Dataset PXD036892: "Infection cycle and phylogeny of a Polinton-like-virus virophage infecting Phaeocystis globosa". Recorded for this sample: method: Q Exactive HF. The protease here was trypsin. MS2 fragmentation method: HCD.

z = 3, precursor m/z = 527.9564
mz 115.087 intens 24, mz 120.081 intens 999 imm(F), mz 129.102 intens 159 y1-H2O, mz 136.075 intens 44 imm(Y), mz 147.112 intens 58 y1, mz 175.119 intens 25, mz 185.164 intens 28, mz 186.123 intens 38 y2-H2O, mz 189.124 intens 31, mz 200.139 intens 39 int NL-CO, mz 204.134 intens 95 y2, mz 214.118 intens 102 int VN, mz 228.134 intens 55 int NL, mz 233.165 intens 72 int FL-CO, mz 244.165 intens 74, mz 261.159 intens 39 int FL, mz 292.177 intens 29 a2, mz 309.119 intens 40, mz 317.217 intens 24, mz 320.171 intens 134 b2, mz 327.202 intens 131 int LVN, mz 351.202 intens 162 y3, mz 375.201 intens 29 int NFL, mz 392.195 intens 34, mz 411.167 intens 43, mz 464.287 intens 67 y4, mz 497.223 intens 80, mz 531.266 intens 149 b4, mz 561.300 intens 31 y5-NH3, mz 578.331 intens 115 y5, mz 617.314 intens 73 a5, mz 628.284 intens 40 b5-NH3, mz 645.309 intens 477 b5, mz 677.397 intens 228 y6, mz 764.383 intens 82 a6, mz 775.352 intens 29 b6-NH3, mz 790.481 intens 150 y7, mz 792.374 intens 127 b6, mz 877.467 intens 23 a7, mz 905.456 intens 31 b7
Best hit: RYPNNFLVNLFGK (confidence 99%)
Mods: none | Precursor error: +0.6 ppm | Share of listed intensity explained: 90% | Backbone bonds with an ion: 10 of 12 | Source protein: Translocon Sec61/SecY plug domain-containing protein (PANT1444_LOCUS4137, A0A7S0E7Q3) | Observed mass: 1580.847 Da